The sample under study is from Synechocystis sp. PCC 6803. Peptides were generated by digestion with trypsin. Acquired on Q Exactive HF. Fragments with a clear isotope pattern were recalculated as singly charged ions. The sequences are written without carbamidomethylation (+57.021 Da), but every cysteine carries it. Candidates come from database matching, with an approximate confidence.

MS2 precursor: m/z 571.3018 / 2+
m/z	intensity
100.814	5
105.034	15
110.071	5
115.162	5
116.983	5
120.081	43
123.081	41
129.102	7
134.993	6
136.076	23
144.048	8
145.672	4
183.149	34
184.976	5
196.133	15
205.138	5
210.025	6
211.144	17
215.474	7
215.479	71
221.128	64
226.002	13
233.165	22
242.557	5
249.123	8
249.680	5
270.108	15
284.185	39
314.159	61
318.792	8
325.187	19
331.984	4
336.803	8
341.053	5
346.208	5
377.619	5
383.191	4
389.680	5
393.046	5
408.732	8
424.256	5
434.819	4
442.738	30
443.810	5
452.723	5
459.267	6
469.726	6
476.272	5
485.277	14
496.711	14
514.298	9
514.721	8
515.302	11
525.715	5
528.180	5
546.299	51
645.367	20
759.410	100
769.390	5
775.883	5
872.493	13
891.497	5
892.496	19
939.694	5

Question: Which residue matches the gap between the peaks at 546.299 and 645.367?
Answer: It works out to 99.068, which fits valine (V) (residue mass 99.068).

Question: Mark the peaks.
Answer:
459.27	y4
546.30	y5 +S
645.37	y6 +V
759.41	y7 +N
872.49	y8 +L
485.28	y9^2 +P
270.11	b3 +GDP
383.19	b4 +L
476.27	y9-H2O^2
325.19	int(PLN)
424.26	int(PLNV)

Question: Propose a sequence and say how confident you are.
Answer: GDPLNVSNLGR (very high)

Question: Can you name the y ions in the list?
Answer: y4, y5, y6, y7, y8 and y9.

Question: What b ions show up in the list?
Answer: b3 and b4.

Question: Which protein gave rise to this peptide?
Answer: Iron uptake protein A2 (futA2, Q55835), residues 321 to 331.